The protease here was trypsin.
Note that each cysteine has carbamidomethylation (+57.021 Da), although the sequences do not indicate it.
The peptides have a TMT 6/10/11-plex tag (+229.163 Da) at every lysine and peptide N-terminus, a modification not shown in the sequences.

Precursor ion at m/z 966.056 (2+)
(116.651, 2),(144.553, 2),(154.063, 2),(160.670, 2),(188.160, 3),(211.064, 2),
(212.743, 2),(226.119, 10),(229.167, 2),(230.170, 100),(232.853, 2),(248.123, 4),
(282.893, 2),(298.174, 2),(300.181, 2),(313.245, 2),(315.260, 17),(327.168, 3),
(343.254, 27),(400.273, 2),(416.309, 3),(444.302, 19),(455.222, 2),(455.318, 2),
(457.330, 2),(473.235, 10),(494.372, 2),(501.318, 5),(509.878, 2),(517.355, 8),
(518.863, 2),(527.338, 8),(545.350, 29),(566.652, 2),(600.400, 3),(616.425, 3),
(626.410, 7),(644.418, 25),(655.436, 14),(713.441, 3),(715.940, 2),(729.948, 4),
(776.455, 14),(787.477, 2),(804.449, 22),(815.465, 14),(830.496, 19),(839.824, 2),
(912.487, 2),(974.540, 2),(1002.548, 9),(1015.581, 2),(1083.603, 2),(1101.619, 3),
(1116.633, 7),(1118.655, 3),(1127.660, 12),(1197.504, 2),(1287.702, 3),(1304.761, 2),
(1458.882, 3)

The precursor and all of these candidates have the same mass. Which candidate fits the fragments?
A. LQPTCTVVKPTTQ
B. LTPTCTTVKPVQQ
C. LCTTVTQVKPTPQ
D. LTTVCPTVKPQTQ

Choice D, LTTVCPTVKPQTQ. Count the b and y ions that match: 3 for A, 2 for B, 3 for C and 14 for D.

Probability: 99%
Interpreted peaks:
| m/z | ion |
|---|---|
| 226.12 | internal PQ |
| 230.17 | intact tag |
| 248.12 | y2 |
| 298.17 | internal PTV |
| 315.26 | a1 |
| 327.17 | internal PQT |
| 343.25 | b1 |
| 416.31 | a2 |
| 444.30 | b2 |
| 455.22 | y4-18 |
| 455.32 | internal KP |
| 473.24 | y4 |
| 517.36 | a3 |
| 527.34 | b3-18 |
| 545.35 | b3 |
| 616.43 | a4 |
| 626.41 | b4-18 |
| 644.42 | b4 |
| 655.44 | internal PTVK |
| 729.95 | b9^2 |
| 776.46 | a5 |
| 804.45 | b5 |
| 830.50 | y5 |
| 1002.55 | b7 |
| 1083.60 | b8-18 |
| 1101.62 | b8 |
| 1127.66 | y8 |
| 1287.70 | y9 |
| 1458.88 | b9 |